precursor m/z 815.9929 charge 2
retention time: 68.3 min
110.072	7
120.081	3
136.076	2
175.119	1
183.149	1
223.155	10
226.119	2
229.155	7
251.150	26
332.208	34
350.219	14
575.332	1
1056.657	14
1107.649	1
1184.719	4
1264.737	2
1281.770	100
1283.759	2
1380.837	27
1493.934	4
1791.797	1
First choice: HLVPGAPFLLQALVR, fairly confident, 90%
Calculated monoisotopic mass: 1629.9719 Da
Mass error: -0.4 ppm
Matched intensity: 95%
Precursor neutral mass: 1629.971 Da
Residues the ladder does not order: G5-A6, P7-V14
Peak identities: 110.072: imm. H, 120.081: imm. F, 175.119: y1, 223.155: a2, 226.119: PGA internal, 251.150: b2, 332.208: b3-18, 350.219: b3, 575.332: b6, 1056.657: y9, 1184.719: y11, 1264.737: y12-17, 1281.770: y12, 1380.837: y13, 1493.934: y14

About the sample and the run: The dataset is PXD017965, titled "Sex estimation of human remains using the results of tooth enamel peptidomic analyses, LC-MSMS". This one is from Homo sapiens. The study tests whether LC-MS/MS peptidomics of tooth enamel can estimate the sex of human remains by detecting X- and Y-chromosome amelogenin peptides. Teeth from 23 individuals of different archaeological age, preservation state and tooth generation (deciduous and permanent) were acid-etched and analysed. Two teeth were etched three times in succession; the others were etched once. Conditions of this sample: material: tooth enamel (archaeological remains). Undigested sample; no protease applied. Note that the instrument was Q Exactive.